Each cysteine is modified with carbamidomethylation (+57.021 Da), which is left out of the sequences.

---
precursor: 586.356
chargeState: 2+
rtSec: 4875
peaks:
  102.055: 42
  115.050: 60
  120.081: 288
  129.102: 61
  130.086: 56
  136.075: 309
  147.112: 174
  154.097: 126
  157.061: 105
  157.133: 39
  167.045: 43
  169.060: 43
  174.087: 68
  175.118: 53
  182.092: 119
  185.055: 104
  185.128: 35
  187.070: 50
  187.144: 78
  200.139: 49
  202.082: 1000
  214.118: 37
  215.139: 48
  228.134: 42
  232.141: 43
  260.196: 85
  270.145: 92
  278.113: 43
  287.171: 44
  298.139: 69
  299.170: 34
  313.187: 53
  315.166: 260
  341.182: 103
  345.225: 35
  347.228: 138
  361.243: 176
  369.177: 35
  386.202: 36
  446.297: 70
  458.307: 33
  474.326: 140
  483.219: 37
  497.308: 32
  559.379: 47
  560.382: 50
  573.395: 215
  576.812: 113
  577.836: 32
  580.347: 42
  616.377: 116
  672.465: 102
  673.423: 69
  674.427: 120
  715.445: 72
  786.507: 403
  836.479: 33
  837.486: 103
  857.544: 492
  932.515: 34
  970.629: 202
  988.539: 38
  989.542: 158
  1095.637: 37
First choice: SNLANVVLTLK, 99%
Mods: none
Molecular formula: C52H94N14O16
Explained intensity: 60%
Backbone bonds with an ion: 9 of 10
Neutral mass: 1170.697 Da
Marked peaks: 129.102 -> y1-H2O+; 130.086 -> y1-NH3+; 147.112 -> y1+; 157.133 -> internal LA-CO; 174.087 -> a2+; 185.055 -> b2-NH3+; 185.128 -> internal LA; 187.144 -> internal LT-CO; 200.139 -> internal NL-CO; 202.082 -> b2+; 214.118 -> internal NV; 215.139 -> internal LT; 228.134 -> internal NL; 260.196 -> y2+; 287.171 -> a3+; 298.139 -> b3-NH3+; 299.170 -> internal NLA; 313.187 -> internal NVV; 315.166 -> b3+; 361.243 -> y3+; 369.177 -> b4-NH3+; 386.202 -> b4+; 474.326 -> y4+; 483.219 -> b5-NH3+; 573.395 -> y5+; 577.836 -> prec-NH3++; 672.465 -> y6+; 786.507 -> y7+; 857.544 -> y8+; 970.629 -> y9+
Another precursor seems to contribute: EGFYNIVSLK (2+), giving 187.070 -> b2+; 347.228 -> y3+; 446.297 -> y4+; 559.379 -> y5+; 673.423 -> y6+

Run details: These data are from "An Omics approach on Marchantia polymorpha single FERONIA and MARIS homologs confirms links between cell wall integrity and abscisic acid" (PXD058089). This sample is of Marchantia polymorpha origin. The sample: run type: fraction series; material: thallus with rhizoids; pooled conditions: Tak-1, Tak-2, Mpfer-1, Mpmri-1; extract: strong cation exchange fractionation; fraction: SCX fraction 8. The proteins underwent trypsin digestion. Acquired on Q Exactive Plus with HCD.